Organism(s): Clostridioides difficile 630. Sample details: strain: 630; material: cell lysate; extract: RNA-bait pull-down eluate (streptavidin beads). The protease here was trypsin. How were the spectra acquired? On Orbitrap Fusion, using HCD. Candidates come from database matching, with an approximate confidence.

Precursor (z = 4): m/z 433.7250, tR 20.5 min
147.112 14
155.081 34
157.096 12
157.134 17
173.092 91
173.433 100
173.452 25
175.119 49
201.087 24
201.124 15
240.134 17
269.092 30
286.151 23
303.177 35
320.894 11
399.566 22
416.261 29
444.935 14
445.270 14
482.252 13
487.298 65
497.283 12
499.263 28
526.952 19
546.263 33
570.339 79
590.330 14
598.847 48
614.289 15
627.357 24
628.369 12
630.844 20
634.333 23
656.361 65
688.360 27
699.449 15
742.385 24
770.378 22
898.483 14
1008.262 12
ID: AEGVDLRNDKM[Oxidation]ALQR
Confidence in the match: near certain
Calculated mass: 1730.8734 Da
Precursor mass error: -1.4 ppm
Explained intensity: 55%
Bond coverage: 8 of 14
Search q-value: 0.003
Species: Clostridioides difficile
Order not fixed by the main ion series: A1-E2, G3-V4, L6-K10
Fragment assignments: 173.092 is a2 | 570.339 is y5-64 | 656.361 is y11-64(2+) | 487.298 is y4 | 175.119 is y1 | 598.847 is y10-64(2+) | 303.177 is y2 | 416.261 is y3 | 499.263 is int(DLRN) | 688.360 is y11(2+) | 201.087 is b2 | 634.333 is y5 | 286.151 is y2-17 | 770.378 is b14-18(2+) | 630.844 is y10(2+) | 614.289 is b11-18(2+)